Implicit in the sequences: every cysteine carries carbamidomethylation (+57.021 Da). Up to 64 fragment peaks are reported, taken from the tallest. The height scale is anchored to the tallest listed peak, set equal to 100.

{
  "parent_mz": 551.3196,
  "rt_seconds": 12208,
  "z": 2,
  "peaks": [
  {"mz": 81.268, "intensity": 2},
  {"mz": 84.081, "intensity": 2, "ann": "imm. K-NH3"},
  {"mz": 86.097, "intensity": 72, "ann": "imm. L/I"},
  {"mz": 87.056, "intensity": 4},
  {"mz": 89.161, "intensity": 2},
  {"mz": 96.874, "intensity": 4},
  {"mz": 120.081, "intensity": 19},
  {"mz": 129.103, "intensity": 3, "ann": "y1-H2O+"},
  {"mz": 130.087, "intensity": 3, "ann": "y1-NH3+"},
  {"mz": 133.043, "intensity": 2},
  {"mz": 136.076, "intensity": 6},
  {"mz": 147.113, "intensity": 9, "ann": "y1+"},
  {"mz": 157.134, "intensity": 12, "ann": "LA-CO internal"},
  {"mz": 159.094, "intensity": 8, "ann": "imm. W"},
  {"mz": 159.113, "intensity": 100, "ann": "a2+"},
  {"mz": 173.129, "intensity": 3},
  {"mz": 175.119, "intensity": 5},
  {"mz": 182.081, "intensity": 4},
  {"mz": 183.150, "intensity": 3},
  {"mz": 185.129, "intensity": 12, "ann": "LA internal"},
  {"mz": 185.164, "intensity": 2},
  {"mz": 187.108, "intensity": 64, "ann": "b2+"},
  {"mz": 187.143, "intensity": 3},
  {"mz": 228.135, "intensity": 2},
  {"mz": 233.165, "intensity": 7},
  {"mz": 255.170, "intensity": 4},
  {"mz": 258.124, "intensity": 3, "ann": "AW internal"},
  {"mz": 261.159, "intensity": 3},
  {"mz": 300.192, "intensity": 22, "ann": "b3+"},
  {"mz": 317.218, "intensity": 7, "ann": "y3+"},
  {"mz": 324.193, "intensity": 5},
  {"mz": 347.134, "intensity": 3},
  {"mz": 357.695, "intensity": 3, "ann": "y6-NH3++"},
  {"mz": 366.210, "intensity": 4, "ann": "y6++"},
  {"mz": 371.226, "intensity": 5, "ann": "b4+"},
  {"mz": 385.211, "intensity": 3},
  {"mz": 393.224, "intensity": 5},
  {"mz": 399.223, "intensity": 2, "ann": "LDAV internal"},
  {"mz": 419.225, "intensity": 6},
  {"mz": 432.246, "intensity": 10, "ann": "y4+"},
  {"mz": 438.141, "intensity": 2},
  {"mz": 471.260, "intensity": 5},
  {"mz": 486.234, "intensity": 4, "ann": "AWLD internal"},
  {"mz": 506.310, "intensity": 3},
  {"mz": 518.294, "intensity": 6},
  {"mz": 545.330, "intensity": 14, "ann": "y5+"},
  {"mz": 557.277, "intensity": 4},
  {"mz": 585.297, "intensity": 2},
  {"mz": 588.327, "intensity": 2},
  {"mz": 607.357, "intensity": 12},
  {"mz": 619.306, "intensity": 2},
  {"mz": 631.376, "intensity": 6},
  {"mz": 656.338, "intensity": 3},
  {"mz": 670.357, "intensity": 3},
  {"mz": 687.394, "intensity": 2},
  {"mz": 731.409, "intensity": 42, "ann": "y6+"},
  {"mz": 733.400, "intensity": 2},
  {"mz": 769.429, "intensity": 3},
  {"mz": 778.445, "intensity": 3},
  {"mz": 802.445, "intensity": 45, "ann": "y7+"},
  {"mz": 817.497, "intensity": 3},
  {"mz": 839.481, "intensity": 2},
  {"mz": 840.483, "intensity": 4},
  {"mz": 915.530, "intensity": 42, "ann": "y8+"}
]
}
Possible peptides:
1. SVLAWLDAVK (99%)
Modifications: none
Calculated mass: 1100.6230 Da
Precursor mass error: +1.5 ppm
Matched intensity: 74%
Bond coverage: 7 of 9
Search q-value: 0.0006

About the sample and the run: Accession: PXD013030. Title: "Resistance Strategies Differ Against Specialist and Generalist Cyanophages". Conditions of this sample: organism: Synechococcus; treatment: cyanophage infection. enzyme=trypsin. Peptides were fragmented with HCD and the spectra were recorded on Q Exactive.